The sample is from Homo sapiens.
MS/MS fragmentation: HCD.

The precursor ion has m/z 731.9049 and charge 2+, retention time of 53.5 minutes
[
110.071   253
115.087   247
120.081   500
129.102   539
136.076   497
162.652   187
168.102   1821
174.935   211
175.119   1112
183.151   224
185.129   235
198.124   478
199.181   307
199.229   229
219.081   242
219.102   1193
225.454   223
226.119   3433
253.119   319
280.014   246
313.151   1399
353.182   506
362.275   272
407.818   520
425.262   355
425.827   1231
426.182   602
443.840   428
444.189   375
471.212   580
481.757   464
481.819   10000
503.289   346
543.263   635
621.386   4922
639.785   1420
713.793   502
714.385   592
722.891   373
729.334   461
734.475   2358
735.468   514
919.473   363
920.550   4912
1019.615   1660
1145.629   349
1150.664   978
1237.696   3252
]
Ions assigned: 175.119: y1; 425.262: y3; 621.386: y5; 734.475: y6; 920.550: y7; 1019.615: y8; 1150.664: y9; 1237.696: y10; 226.119: b2; 313.151: b3; 444.189: b4; 543.263: b5; 729.334: b6; 426.182: b4-18; 198.124: a2; 722.891: precursor-18(2+); 219.081: int(SM); 110.071: imm. H
Candidate: PQSMVWLPVLHR
Confidence in the match: 99%
Other candidates: none
Mods: none
Calculated monoisotopic mass: 1461.7915 Da
Precursor error: +2.6 ppm
Bonds covered: 8 of 11
Precursor neutral mass: 1461.795 Da